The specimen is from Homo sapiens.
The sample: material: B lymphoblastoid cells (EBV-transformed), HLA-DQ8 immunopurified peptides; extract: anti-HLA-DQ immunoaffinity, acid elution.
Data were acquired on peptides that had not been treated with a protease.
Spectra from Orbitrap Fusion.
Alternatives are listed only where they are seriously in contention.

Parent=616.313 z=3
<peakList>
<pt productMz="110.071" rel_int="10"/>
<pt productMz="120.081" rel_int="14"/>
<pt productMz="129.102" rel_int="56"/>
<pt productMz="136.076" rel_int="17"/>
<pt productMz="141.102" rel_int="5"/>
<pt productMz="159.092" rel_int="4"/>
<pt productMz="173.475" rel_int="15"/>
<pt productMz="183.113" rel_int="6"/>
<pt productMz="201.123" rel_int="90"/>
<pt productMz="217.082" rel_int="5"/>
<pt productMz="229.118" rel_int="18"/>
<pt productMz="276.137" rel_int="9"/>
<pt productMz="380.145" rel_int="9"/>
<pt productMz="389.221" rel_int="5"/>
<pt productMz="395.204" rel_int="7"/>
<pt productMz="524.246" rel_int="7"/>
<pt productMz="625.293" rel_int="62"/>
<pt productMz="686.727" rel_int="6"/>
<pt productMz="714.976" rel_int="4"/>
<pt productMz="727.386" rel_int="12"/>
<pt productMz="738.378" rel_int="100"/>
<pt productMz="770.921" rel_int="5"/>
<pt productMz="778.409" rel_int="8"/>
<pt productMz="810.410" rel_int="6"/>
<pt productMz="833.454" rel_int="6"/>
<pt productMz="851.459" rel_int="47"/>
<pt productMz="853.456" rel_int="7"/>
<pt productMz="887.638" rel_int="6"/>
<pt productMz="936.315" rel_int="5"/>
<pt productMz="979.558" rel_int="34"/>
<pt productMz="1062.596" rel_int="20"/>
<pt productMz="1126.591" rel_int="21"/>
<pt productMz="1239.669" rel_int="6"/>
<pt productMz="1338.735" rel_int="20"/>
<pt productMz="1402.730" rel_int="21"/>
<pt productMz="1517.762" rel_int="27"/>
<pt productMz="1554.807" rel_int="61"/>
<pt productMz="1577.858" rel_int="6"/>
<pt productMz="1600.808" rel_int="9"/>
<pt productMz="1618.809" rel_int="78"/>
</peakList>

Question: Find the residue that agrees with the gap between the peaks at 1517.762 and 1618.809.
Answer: Subtraction gives 101.047, which matches the residue mass of threonine (T) (101.048).

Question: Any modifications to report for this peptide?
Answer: Affirmative: oxidation on M7.

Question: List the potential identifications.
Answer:
1. DLTDYLM[+15.9949]KILTERGY	0.99

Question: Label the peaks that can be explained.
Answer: 136.076 = imm. Y, 201.123 = a2, 217.082 = internal TD, 229.118 = b2, 276.137 = internal M[+15.9949]K, 380.145 = internal TDY, 389.221 = internal LM[+15.9949]K, 395.204 = y3, 524.246 = y4, 625.293 = y5, 738.378 = y6, 833.454 = y7-H2O, 851.459 = y7, 979.558 = y8, 1062.596 = y9-CH4SO, 1126.591 = y9, 1239.669 = y10, 1338.735 = y11-CH4SO, 1402.730 = y11, 1517.762 = y12, 1554.807 = y13-CH4SO, 1600.808 = y13-H2O, 1618.809 = y13

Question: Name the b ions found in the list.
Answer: b2.